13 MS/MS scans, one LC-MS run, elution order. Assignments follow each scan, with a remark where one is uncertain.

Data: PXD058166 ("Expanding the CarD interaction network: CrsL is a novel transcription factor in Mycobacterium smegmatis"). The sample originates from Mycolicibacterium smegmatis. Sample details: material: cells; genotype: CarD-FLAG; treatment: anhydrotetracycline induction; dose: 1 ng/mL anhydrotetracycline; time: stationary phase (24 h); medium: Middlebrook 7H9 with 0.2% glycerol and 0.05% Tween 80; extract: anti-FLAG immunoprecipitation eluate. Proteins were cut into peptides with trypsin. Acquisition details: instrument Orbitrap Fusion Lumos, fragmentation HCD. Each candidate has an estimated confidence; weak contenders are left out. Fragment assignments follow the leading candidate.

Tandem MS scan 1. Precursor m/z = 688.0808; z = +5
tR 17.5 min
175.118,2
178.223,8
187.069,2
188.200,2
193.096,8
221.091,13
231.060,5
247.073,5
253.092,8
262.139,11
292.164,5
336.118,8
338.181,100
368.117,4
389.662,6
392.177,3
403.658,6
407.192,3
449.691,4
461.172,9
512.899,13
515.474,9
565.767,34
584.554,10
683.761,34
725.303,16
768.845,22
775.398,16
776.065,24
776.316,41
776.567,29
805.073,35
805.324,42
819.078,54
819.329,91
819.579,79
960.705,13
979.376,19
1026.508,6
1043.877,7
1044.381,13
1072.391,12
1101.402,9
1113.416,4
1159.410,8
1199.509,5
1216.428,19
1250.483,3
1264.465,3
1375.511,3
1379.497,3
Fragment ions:
y(1) +R 175.12
y(2) +Y 338.18
y(9)(2+) 565.77
y(13)(2+) 768.85
y(13)(3+) 512.90
b(2) +YG 221.09
b(3) +D 336.12
b(10) 1264.47
b(11) +D 1379.50
a(2) 193.10
int. HDD 368.12
Top candidate: YGDSYEDRYDDGPHDDGPHDDRAPHTDYR
Chance of being right: 90%
Modified residues: none
Share of listed intensity explained: 24%
Precursor neutral mass: 3435.368 Da
Residues whose order the peaks leave open: Y1-G2, S4-D10, G12-D16, G17-D20, D21-D27

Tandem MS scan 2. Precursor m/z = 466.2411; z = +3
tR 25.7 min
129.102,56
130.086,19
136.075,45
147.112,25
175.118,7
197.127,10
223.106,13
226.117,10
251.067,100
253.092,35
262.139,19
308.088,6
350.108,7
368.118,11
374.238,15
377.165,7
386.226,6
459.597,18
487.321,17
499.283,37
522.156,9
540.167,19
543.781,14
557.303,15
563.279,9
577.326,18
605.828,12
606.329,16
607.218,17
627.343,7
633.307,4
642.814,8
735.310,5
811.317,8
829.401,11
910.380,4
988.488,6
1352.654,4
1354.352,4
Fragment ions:
y(1) +K 147.11
y(4) +GAV 374.24
y(5) +L 487.32
y(10) 988.49
y(11)(2+) +H 563.28
b(8) 811.32
b(9) +V 910.38
y(1)-H2O 129.10
y(1)-NH3 130.09
y(13)-H2O(2+) 633.31
b(2)-H2O 197.13
Top candidate: LTGHDGDDVLGAVK
Chance of being right: 90%
Modified residues: none
Share of listed intensity explained: 27%
Precursor neutral mass: 1395.701 Da
Residues whose order the peaks leave open: L1-G3, D5-D8, G11-V13

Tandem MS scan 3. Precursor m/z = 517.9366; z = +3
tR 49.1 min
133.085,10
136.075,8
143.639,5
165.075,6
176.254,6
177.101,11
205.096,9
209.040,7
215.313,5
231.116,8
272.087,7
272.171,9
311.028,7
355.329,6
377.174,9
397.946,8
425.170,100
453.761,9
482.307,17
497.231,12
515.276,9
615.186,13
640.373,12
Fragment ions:
y(2) +PR 272.17
y(4) +PL 482.31
y(6) +GT 640.37
b(2) +GF 205.10
y(9)-H2O(2+) 515.28
a(2) 177.10
Y immonium 136.08
Top candidate: GFAASAPFYGTPLPR
Chance of being right: 90%
Modified residues: none
Share of listed intensity explained: 26%
Precursor neutral mass: 1550.788 Da
Residues whose order the peaks leave open: G1-F2, A3-Y9, G10-T11, P12-L13, P14-R15

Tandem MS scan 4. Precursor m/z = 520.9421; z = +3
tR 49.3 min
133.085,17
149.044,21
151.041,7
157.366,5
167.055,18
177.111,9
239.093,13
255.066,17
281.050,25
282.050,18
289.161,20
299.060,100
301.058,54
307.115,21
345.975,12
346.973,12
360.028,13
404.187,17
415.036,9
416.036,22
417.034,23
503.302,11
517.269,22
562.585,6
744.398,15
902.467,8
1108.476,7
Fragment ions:
y(2) +NR 289.16
y(3) +D 404.19
y(4) +L 517.27
y(6) +NL 744.40
y(8) +SA 902.47
Top candidate: LGNVFQSANLLDNR
Chance of being right: 90%
Modified residues: none
Share of listed intensity explained: 16%
Precursor neutral mass: 1559.804 Da
Residues whose order the peaks leave open: L1-Q6, S7-A8, N9-L10, N13-R14

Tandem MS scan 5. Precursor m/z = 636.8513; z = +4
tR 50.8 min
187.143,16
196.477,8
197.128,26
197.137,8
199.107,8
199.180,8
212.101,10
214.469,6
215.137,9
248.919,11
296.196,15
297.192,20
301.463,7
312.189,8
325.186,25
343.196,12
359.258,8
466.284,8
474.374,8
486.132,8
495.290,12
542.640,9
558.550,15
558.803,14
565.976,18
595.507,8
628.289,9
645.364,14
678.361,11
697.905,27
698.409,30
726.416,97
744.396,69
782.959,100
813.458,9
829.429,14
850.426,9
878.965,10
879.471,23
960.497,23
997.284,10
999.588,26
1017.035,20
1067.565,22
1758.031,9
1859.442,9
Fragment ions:
y(14)(2+) 829.43
y(15)(2+) +V 878.97
y(16)(2+) +Y 960.50
y(17)(2+) +L 1017.04
y(17)(3+) 678.36
y(18)(2+) +T 1067.57
y(19)(3+) +P 744.40
y(19)(4+) 558.55
b(2) +IT 215.14
b(2)-H2O 197.13
b(3)-H2O 296.20
a(2) 187.14
int. KPA 297.19
int. PTL 312.19
y(19)(4+) isotope 558.80
Top candidate: ITVPTLYVWSDRDIAITEKPAR
Chance of being right: 90%
Modified residues: none
Share of listed intensity explained: 34%
Precursor neutral mass: 2543.376 Da
Residues whose order the peaks leave open: I1-T2, W9-R22

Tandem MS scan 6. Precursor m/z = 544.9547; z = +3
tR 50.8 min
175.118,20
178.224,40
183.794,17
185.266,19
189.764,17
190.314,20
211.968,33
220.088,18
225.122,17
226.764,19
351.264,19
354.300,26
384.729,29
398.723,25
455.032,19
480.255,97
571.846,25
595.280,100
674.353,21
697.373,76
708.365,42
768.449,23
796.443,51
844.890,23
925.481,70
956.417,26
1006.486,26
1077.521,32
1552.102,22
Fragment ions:
y(1) +R 175.12
y(4) +TGF 480.26
y(5) +D 595.28
y(6) +I 708.37
b(6) 697.37
b(7) +V 796.44
b(7)(2+) 398.72
b(8) +E 925.48
a(7) 768.45
Top candidate: WRLPSGVEIDTGFR
Chance of being right: 90%
Modified residues: none
Share of listed intensity explained: 52%
Precursor neutral mass: 1631.842 Da
Residues whose order the peaks leave open: W1-G6, T11-F13

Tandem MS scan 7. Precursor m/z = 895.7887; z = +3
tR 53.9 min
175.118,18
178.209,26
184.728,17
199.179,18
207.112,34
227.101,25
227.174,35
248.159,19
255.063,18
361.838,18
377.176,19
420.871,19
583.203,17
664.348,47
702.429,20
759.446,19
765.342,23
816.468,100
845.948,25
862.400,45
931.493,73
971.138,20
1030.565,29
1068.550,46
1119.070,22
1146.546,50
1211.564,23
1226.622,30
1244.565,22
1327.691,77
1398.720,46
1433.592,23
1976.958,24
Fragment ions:
y(1) +R 175.12
y(6) 702.43
y(7) +G 759.45
y(8) +G 816.47
y(9) +D 931.49
y(10) +V 1030.57
y(13) +PEA 1327.69
y(13)(2+) 664.35
y(14) +A 1398.72
a(2) 207.11
int. PE 227.10
Top candidate: FSGGTTGLC(+57.02)VGHIAPEAVDGGPIAFVR
Chance of being right: 90%
Modified residues: carbamidomethylation on C9
Share of listed intensity explained: 47%
Precursor neutral mass: 2684.344 Da
Residues whose order the peaks leave open: F1-I13, P15-A17, P22-V26

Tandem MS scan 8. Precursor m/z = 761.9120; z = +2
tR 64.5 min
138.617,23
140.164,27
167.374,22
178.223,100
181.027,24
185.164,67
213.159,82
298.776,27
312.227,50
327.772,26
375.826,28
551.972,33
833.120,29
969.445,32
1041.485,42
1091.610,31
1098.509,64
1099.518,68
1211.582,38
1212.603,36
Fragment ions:
y(10) 1041.49
y(11) +G 1098.51
y(12) +I 1211.58
b(2) +VL 213.16
b(3) +V 312.23
a(2) 185.16
y(11) isotope 1099.52
Top candidate: VLVIGGGFGGLFC(+57.02)AR
Chance of being right: 90%
Modified residues: carbamidomethylation on C13
Share of listed intensity explained: 48%
Precursor neutral mass: 1521.809 Da
Residues whose order the peaks leave open: V1-L2, G6-R15

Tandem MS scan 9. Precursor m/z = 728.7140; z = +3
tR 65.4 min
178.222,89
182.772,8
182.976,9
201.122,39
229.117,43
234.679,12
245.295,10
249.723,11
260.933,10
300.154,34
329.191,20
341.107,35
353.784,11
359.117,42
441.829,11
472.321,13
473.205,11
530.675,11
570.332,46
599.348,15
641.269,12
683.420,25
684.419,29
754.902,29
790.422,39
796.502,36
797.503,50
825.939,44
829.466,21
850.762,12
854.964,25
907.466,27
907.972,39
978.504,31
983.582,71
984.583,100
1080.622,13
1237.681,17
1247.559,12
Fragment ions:
y(4) 472.32
y(7) +LED 829.47
y(11) 1237.68
y(14)(2+) +AAE 754.90
y(15)(2+) +A 790.42
y(16)(2+) +A 825.94
y(17)(2+) +Y 907.47
y(19)(2+) +AA 978.50
b(2) +VE 229.12
b(3) +A 300.15
a(2) 201.12
y(17)(2+) isotope 907.97
Top candidate: VEAAYAAAAESALHLEDILAR
Chance of being right: 90%
Modified residues: none
Share of listed intensity explained: 34%
Precursor neutral mass: 2183.120 Da
Residues whose order the peaks leave open: V1-E2, A8-E10, S11-H14, L15-D17, I18-R21
Probably mixed in: ENDIWLLGAIGPR, 2+, precursor 727.39. Ions: y(3) 329.19, b(3) 359.12, y(6) 570.33, y(7) 683.42, y(8) 796.50

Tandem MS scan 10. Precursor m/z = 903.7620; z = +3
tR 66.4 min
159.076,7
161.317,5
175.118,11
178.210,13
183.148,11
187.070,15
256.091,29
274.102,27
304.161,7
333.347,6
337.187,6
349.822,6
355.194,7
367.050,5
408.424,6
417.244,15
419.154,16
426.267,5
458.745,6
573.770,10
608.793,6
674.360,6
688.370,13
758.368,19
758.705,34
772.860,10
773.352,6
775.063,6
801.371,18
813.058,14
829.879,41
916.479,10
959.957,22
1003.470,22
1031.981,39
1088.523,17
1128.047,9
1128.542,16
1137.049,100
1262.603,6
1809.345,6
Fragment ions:
y(1) +R 175.12
y(2) +E 304.16
y(3) +L 417.24
y(5) +RD 688.37
y(7) +LD 916.48
y(7)(2+) 458.75
y(9)(2+) +DD 573.77
y(13)(2+) 772.86
y(14)(2+) +G 801.37
y(15)(2+) +G 829.88
y(17)(2+) +LF 959.96
y(18)(2+) +S 1003.47
y(19)(2+) +G 1031.98
y(20)(2+) +L 1088.52
y(21)(2+) +P 1137.05
b(2) +DA 187.07
b(3) +S 274.10
b(13) 1262.60
y(21)-H2O(2+) 1128.05
b(3)-H2O 256.09
b(4)-H2O 419.15
a(2) 159.08
int. PLGS 355.19
y(21)-H2O(2+) isotope 1128.54
Top candidate: DASYPLGSLFGGPSVDDDLDRDLER
Chance of being right: 99%
Modified residues: none
Share of listed intensity explained: 75%
Precursor neutral mass: 2708.264 Da
Residues whose order the peaks leave open: D1-A2, L9-F10, S14-D16, L19-D20, R21-D22

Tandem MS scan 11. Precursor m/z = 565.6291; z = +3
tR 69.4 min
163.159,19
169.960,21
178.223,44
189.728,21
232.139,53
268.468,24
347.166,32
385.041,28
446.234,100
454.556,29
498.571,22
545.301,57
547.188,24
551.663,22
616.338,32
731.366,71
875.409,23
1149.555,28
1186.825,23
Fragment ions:
y(2) +GR 232.14
y(3) +D 347.17
y(4) +V 446.23
y(5) +V 545.30
y(6) +A 616.34
y(7) +D 731.37
y(11) 1149.56
Top candidate: LVAYVGDFVDAVVDGR
Chance of being right: 90%
Modified residues: none
Share of listed intensity explained: 55%
Precursor neutral mass: 1693.865 Da
Residues whose order the peaks leave open: L1-V5, G6-V9, G15-R16

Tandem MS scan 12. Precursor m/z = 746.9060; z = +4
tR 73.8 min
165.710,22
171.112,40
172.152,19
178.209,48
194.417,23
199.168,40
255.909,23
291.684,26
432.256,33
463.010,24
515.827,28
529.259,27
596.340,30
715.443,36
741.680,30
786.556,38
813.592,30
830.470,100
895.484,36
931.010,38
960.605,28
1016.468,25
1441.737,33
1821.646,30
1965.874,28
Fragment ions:
y(4) 432.26
y(7) +GLI 715.44
y(8) +D 830.47
y(18)(2+) 931.01
b(2) +GI 171.11
b(6) 529.26
b(10) 895.48
Top candidate: GIESAAPLGVSAAAASFKEGNLIDGLISAVR
Chance of being right: 60%
Precursor neutral mass: 2983.595 Da

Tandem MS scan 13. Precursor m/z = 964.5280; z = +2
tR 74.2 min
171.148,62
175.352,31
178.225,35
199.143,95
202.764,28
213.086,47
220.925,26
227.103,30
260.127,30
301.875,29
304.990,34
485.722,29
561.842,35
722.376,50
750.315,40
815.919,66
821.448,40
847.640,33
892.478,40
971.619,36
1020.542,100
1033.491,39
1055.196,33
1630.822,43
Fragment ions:
y(6) 722.38
y(7) +V 821.45
y(8) +A 892.48
y(10) +GA 1020.54
y(16) 1630.82
y(16)(2+) 815.92
b(2) +VV 199.14
a(2) 171.15
int. PD 213.09
Top candidate: VVVPDLDGLGAAVVGDYLR
Chance of being right: 90%
Modified residues: none
Share of listed intensity explained: 53%
Precursor neutral mass: 1927.041 Da
Residues whose order the peaks leave open: P4-L9, G10-A11, V14-R19